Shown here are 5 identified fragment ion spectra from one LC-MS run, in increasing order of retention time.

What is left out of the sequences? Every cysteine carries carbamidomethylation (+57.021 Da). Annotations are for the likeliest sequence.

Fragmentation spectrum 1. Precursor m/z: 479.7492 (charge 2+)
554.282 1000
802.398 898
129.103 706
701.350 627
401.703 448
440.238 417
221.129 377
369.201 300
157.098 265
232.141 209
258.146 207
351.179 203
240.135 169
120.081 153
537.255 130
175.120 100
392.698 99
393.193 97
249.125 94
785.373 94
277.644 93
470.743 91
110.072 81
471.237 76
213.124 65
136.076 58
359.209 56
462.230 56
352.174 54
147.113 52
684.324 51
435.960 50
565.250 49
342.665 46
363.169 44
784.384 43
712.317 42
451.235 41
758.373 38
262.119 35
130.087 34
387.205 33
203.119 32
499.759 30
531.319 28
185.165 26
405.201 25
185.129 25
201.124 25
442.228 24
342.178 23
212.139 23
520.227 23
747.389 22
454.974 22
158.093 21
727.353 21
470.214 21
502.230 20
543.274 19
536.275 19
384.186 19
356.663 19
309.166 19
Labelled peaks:
y1 +R: 175.120
y2 +G: 232.141
y3 +H: 369.201
y4 +A: 440.238
y5 +N: 554.282
y5^2+: 277.644
y6 +F: 701.350
y6^2+: 351.179
y7 +T: 802.398
y7^2+: 401.703
y8^2+ +V: 451.235
b2 +GV: 157.098
b3 +T: 258.146
b7: 727.353
b8 +G: 784.384
y1-NH3: 158.093
y3-NH3: 352.174
y5-NH3: 537.255
y6-NH3: 684.324
y6-NH3^2+: 342.665
y7-NH3: 785.373
y7-NH3^2+: 393.193
y8-H2O^2+: 442.228
b3-H2O: 240.135
b4-H2O: 387.205
b5-NH3: 502.230
a2: 129.103
precursor-H2O^2+: 470.743
precursor-NH3^2+: 471.237
int(VT): 201.124
int(TF-CO): 221.129
int(TF): 249.125
int(FN): 262.119
int(TFN): 363.169
int(FNAH): 470.214
imm. H: 110.072
imm. F: 120.081
Best candidate: GVTFNAHGR
Posterior probability: 99%

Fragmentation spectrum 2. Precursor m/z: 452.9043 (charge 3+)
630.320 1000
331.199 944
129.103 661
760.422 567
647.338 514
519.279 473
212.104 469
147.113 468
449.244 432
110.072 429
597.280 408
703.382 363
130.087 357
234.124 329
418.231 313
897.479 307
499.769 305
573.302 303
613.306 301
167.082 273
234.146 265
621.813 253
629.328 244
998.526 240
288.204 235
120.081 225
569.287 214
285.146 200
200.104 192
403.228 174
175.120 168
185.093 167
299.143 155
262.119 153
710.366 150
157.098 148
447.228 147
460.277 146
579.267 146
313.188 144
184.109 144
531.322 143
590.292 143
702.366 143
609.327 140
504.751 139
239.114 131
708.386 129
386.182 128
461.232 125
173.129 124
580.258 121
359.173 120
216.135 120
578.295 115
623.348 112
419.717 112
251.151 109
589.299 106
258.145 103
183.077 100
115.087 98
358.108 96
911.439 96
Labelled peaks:
y1 +K: 147.113
y2 +S: 234.146
y3 +P: 331.199
y4 +S: 418.231
y5 +T: 519.279
y6 +Q: 647.338
y7 +I: 760.422
y8 +H: 897.479
y8^2+: 449.244
y9 +T: 998.526
y9^2+: 499.769
y10^2+ +F: 573.302
y11^2+ +N: 630.320
b2 +PN: 212.104
b3 +F: 359.173
b5 +TH: 597.280
b5^2+: 299.143
b6 +I: 710.366
b7^2+ +Q: 419.717
y1-H2O: 129.103
y1-NH3: 130.087
y2-H2O: 216.135
y3-H2O: 313.188
y3-H2O^2+: 157.098
y6-H2O: 629.328
y11-NH3^2+: 621.813
b5-H2O: 579.267
b5-NH3: 580.258
b8-H2O^2+: 461.232
b9-H2O^2+: 504.751
a2: 184.109
a5: 569.287
precursor-NH3^3+: 447.228
int(SP-H2O): 167.082
int(SP): 185.093
int(NF-CO): 234.124
int(TH): 239.114
int(HI): 251.151
int(NF): 262.119
int(FTH): 386.182
imm. H: 110.072
imm. F: 120.081
Best candidate: PNFTHIQTSPSK
Posterior probability: 99%

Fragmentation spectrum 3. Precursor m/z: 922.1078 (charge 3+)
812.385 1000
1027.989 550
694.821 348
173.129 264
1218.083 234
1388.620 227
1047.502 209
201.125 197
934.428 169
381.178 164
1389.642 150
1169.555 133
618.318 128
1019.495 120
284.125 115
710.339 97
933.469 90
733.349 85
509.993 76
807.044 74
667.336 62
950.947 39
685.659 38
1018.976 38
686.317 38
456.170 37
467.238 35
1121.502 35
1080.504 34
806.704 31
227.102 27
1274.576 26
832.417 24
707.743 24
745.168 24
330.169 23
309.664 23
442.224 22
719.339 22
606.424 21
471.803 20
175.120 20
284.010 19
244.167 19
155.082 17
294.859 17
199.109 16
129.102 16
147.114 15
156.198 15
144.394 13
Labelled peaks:
y1 +K: 147.114
y5: 618.318
y5^2+: 309.664
y6 +D: 733.349
y7 +V: 832.417
y8 +T: 933.469
y8^2+: 467.238
y12: 1388.620
y12^2+: 694.821
y17^2+: 950.947
y19^2+ +PG: 1027.989
y22^2+ +PGE: 1169.555
y23^2+ +P: 1218.083
y23^3+: 812.385
b2 +SL: 201.125
b3 +E: 330.169
b7: 710.339
y1-H2O: 129.102
y12-NH3^2+: 686.317
y19-H2O^2+: 1018.976
a2: 173.129
int(PG): 155.082
int(EP-CO): 199.109
int(EP): 227.102
int(PGE): 284.125
int(EPPG): 381.178
Best candidate: SLEPPGEPGPSTNIPENDTVDGREEK
Posterior probability: 90%

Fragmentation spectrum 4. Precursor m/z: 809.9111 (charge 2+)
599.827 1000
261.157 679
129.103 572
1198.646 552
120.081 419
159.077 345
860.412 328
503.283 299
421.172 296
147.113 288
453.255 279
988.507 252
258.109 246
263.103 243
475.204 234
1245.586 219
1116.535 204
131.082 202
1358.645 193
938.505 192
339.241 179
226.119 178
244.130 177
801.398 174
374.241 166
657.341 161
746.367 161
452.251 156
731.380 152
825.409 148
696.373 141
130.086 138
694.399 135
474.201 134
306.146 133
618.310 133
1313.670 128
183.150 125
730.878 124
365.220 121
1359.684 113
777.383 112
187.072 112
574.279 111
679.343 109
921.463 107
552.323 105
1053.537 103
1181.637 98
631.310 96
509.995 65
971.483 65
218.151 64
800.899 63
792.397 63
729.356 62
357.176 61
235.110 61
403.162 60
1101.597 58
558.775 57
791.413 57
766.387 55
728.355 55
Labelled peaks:
y1 +K: 147.113
y2 +N: 261.157
y3 +I: 374.241
y4 +E: 503.283
y5 +D: 618.310
y6 +Q: 746.367
y7 +N: 860.412
y8 +K: 988.507
y9 +L: 1101.597
y10 +P: 1198.646
y10^2+: 599.827
y11 +D: 1313.670
y11^2+: 657.341
y12^2+ +F: 730.878
y13^2+ +A: 766.387
b2 +SA: 159.077
b3 +F: 306.146
b4 +D: 421.172
b6 +PL: 631.310
b10: 1116.535
b10^2+: 558.775
b11 +E: 1245.586
y1-H2O: 129.103
y1-NH3: 130.086
y2-NH3: 244.130
y6-H2O: 728.355
y8-NH3: 971.483
b4-H2O: 403.162
a2: 131.082
precursor-H2O^2+: 800.899
precursor-NH3^2+: 801.398
int(FD-CO): 235.110
int(FD): 263.103
int(PLK): 339.241
int(EIN): 357.176
int(PLKNQD): 696.373
imm. F: 120.081
y12^2+ M+1: 731.380
Best candidate: SAFDPLKNQDEINK
Posterior probability: 99%

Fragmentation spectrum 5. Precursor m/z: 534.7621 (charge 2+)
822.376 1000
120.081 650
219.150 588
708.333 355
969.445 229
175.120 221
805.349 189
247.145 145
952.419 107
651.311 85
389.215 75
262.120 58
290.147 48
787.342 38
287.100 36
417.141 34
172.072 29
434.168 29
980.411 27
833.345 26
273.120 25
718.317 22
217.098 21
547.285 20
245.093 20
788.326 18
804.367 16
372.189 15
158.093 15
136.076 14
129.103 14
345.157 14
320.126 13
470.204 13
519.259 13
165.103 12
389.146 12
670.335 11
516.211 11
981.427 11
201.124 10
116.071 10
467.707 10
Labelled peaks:
y1 +R: 175.120
y2 +D: 290.147
y3 +V: 389.215
y5 +DF: 651.311
y6 +G: 708.333
y7 +N: 822.376
y8 +F: 969.445
b2 +VF: 247.145
y1-NH3: 158.093
y2-NH3: 273.120
y3-NH3: 372.189
y4-NH3: 519.259
y7-H2O: 804.367
y7-NH3: 805.349
y8-NH3: 952.419
b5-NH3: 516.211
a2: 219.150
int(NG): 172.072
int(FN): 262.120
int(NGD): 287.100
int(GDF): 320.126
int(FNGD): 434.168
imm. F: 120.081
Best candidate: VFNGDFVDR
Posterior probability: 99%

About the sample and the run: The sample derives from Homo sapiens. How were the ions fragmented? By HCD.